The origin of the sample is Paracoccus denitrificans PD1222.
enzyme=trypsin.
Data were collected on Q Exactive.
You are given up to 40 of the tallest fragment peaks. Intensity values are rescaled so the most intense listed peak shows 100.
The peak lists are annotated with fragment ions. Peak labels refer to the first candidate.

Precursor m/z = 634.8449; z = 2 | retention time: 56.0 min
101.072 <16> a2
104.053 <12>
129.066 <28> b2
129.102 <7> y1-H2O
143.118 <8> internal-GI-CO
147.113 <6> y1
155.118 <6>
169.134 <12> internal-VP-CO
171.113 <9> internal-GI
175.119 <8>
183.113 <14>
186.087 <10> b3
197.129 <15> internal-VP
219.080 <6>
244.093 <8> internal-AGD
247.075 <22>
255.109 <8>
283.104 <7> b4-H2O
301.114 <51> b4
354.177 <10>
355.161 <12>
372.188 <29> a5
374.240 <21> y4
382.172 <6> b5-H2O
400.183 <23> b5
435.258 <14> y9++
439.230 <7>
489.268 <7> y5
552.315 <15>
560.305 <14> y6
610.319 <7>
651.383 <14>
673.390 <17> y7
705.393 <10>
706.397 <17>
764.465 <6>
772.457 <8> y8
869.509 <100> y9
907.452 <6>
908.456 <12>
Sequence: GAGDVPVIADGGIK [99%]
Molecular formula: C55H93N15O19
Calculated monoisotopic mass: 1267.6772 Da
Cleavages seen: 10 of 13
Source protein: Inosine-5'-monophosphate dehydrogenase (guaB, A1AZL0)
Position in protein: 324-337
Observed mass: 1267.675 Da